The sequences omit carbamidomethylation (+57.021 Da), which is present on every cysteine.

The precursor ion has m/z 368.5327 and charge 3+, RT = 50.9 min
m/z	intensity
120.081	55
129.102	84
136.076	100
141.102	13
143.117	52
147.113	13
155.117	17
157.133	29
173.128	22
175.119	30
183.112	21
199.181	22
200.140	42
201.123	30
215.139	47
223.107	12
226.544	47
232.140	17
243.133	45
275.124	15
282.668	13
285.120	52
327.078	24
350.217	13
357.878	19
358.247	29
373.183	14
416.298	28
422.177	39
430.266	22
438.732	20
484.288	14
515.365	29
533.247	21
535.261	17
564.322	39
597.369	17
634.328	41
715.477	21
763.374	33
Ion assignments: 200.140: a3, 285.120: y2, 350.217: internal VIH, 373.183: y6-18^2, 422.177: y3, 438.732: y7^2, 535.261: y4, 634.328: y5, 763.374: y6
Putative peptide: GGILEVIHHE
Estimated confidence: 0.50
Competing matches: GGILEVLHHE (prob. 0.50)
Leucine and isoleucine cannot be told apart here.
Neutral mass: 1102.576 Da

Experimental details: The sample originates from Fervidobacterium pennivorans DSM 9078. The study asks which enzymes the thermophilic anaerobe Fervidobacterium pennivorans DSM 9078 uses to degrade chicken feather keratin. Cells were grown with feather or glucose as the sole carbon source, and both the cellular proteome and the exoproteome were analysed by label-free shotgun proteomics. The sample: strain: DSM 9078; genome: CP003260. Proteins were digested with trypsin. MS instrument: Orbitrap Exploris 480.